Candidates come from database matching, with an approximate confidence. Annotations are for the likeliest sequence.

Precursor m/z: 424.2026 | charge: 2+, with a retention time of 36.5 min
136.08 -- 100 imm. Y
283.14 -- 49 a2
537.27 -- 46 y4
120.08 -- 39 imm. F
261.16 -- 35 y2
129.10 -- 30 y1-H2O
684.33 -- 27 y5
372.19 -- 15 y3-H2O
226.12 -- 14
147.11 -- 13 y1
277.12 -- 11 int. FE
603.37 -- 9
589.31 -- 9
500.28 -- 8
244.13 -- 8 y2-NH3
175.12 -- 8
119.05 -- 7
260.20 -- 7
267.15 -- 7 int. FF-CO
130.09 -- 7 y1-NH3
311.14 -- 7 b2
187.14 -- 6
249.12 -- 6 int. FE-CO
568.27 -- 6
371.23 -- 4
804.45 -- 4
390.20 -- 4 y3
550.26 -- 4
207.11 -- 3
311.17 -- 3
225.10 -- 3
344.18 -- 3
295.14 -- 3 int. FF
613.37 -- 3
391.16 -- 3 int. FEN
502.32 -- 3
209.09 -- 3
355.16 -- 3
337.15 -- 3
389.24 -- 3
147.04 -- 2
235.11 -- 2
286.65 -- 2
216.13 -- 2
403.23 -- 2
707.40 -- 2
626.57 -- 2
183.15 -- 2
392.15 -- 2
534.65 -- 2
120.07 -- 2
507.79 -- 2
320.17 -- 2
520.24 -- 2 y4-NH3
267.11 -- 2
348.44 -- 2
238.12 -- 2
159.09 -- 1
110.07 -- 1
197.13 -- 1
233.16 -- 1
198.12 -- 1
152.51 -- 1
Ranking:
- YFFENK, very high, 99%
Modified residues: none
Theoretical neutral mass: 846.3912 Da
Protein: Fanconi anemia group D2 protein (FANCD2, Q9BXW9)
Protein positions: 160-165
Protein's organism: Homo sapiens
Measured neutral mass: 846.391 Da
Order not shown by the fragments: none

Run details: Source species: Homo sapiens. Fragmented using HCD.